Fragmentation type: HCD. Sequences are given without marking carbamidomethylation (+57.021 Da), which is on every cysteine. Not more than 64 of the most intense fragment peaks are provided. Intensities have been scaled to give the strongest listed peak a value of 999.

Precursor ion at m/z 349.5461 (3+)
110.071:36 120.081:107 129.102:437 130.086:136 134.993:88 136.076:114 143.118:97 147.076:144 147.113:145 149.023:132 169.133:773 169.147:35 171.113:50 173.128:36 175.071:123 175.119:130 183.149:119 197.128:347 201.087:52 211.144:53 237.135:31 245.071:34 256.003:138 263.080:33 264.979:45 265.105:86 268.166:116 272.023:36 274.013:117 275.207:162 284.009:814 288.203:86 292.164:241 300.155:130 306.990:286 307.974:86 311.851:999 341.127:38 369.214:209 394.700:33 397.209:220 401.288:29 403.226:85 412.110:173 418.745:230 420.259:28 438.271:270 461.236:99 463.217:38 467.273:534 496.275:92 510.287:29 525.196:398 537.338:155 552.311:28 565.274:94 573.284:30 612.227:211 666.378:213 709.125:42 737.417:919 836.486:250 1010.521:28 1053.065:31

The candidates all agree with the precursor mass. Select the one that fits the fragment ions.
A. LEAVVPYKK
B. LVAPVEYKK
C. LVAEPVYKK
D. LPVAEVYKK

LPVAEVYKK, listed as D.

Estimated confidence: 99%
Assigned peaks:
ion	m/z
y1	147.11
y2	275.21
y3	438.27
y4	537.34
y5	666.38
y6	737.42
y6 2+	369.21
y7	836.49
y7 2+	418.75
y8 2+	467.27
y8 3+	311.85
b2	211.14
b5	510.29
y1-H2O	129.10
y1-NH3	130.09
y3-H2O	420.26
a2	183.15
internal PVA	268.17
internal VAE	300.16
internal PVAE	397.21
internal AEVY	463.22
internal PVAEV	496.28
immonium Y	136.08